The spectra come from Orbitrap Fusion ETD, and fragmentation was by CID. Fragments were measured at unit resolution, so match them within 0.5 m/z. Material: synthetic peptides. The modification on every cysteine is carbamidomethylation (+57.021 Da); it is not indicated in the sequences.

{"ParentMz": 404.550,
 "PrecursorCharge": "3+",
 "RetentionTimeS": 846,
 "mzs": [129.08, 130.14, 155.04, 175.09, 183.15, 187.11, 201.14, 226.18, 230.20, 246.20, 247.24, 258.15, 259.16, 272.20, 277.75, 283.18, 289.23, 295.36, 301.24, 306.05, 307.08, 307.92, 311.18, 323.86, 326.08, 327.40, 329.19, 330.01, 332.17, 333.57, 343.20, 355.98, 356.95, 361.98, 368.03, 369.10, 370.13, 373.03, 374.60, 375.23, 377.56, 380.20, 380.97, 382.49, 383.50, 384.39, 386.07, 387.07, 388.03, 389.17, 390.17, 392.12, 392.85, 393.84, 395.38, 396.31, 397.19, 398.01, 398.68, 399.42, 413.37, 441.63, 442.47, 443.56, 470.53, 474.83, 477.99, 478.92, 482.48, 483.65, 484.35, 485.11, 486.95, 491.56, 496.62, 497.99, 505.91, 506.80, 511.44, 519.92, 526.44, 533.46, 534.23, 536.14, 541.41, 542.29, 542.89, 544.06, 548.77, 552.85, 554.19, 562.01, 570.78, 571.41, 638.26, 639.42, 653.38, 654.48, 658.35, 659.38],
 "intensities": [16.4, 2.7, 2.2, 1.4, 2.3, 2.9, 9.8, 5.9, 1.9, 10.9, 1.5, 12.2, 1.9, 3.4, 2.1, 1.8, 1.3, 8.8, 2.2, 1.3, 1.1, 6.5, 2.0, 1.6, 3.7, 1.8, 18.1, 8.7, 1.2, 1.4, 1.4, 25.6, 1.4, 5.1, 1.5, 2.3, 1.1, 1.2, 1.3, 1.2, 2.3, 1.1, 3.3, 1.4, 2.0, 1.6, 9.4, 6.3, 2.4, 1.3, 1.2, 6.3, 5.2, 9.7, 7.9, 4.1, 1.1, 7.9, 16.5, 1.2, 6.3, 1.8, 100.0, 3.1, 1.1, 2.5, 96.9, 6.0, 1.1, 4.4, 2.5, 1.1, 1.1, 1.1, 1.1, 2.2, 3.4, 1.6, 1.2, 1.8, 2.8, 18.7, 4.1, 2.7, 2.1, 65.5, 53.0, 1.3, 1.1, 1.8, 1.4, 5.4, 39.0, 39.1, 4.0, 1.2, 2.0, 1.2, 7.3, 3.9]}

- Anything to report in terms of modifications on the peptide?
  No reportable modification.

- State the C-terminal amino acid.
  It is lysine (K).

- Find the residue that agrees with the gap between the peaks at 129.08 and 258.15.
  Here the gap is 129.07, a match for glutamate (E) with its residue mass of 129.04.

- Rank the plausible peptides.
  #1 AGEAPKPGEEVK - 99%

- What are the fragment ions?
  442.47 -> y8 2+ | 477.99 -> y9 2+ | 542.29 -> y10 2+ | 570.78 -> y11 2+ | 533.46 -> b11 2+ or y10-H2O 2+ | 329.19 -> b4 | 398.68 -> p-H2O 3+ | 129.08 -> b2 | 258.15 -> b3 | 246.20 -> y2 | 393.84 -> y7 2+ | 295.36 -> y8 3+ | 658.35 -> y6 | 659.38 -> y6 isotope | 277.75 -> b6 2+